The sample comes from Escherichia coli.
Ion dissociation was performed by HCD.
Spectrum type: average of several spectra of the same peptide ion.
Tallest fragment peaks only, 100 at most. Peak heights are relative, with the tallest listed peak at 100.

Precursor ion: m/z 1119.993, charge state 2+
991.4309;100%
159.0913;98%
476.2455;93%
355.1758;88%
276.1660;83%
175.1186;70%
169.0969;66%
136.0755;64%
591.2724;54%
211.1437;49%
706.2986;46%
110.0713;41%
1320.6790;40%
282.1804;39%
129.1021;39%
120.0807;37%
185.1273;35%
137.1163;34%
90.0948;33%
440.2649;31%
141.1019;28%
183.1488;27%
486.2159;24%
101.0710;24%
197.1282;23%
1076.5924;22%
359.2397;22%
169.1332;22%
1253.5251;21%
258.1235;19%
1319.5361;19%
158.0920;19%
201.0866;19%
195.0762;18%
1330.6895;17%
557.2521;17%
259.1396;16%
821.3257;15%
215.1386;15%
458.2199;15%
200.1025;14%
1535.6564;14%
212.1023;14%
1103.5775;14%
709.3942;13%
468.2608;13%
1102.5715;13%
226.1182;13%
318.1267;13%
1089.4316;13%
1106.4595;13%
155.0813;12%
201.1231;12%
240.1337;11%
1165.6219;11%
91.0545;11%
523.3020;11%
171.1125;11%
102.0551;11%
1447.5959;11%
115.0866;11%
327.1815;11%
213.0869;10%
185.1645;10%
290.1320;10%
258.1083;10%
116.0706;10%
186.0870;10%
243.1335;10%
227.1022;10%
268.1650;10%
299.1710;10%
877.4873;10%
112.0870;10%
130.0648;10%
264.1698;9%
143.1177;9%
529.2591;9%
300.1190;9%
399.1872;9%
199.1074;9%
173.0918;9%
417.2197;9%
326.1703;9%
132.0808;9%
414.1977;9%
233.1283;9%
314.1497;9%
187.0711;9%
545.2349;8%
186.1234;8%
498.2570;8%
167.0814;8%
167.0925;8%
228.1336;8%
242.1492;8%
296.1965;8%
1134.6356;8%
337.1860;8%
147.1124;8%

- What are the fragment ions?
  immonium Q at 101.07 | immonium E at 102.06 | immonium R-NH3 at 112.09 | immonium F at 120.08 | y1-NH3 at 158.09 | immonium W at 159.09 | y1 at 175.12 | a2 at 183.15 | b2 at 211.14 | y2-NH3 at 259.14 | b3-H2O at 264.17 | y2 at 276.17 | b3 at 282.18 | internal-PAW at 355.18 | a4 at 440.26 | b4 at 468.26 | y4 at 476.25 | internal-PAWM at 486.22 | internal-PAWMA at 557.25 | y5 at 591.27 | y6 at 706.30 | y7 at 821.33 | y9 at 991.43 | y10-NH3 at 1089.43 | y10 at 1106.46 | y11 at 1253.53

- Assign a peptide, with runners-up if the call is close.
  IPAWMAQM(cam)FDGLDDDAETR - fairly confident, 85%; alternatively IPAWM(cam)AQMFDGLDDDAETR - doubtful, 15%
Too few site-determining ions to place the modification firmly.

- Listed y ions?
  y1, y2, y4, y5, y6, y7, y9, y10 and y11.

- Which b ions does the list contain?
  b2, b3 and b4.